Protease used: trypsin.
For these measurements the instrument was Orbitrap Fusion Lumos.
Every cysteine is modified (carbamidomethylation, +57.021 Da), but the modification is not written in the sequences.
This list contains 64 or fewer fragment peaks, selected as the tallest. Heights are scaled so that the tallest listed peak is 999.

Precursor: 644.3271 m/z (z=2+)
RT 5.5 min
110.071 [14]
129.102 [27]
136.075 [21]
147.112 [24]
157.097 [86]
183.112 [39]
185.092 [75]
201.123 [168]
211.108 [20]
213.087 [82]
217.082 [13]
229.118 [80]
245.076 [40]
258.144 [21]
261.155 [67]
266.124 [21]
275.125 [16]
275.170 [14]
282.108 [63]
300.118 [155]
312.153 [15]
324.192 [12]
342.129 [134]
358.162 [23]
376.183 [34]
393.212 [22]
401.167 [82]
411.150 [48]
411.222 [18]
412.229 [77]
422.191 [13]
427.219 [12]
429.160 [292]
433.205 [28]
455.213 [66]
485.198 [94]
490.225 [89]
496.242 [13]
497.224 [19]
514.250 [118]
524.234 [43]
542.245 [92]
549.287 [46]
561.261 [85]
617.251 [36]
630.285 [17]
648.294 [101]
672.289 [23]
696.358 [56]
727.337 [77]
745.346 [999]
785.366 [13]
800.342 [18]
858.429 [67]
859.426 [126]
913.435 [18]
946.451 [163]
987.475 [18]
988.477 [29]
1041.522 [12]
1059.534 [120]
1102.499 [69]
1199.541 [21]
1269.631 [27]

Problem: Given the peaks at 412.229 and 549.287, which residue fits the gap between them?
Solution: For a gap of 137.058, the match is histidine (H), with residue mass 137.059.

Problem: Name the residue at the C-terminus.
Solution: It is lysine (K).

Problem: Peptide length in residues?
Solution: Length: 10 residues.

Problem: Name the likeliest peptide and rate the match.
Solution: EVLSYFHHQK (high)

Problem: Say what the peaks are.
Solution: 110.071: immonium H, 129.102: y1-H2O+, 136.075: immonium Y, 147.112: y1+, 201.123: a2+, 211.108: b2-H2O+, 229.118: b2+, 258.144: y2-NH3+, 275.170: y2+, 324.192: b3-H2O+, 411.222: b4-H2O+, 412.229: y3+, 422.191: int. FHH, 549.287: y4+, 696.358: y5+, 859.426: y6+, 946.451: y7+, 1041.522: y8-H2O+, 1059.534: y8+

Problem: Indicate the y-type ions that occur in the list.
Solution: y1, y2, y3, y4, y5, y6, y7 and y8.

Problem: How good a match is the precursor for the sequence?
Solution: Calculated m/z: 644.3277; error: -0.9 ppm.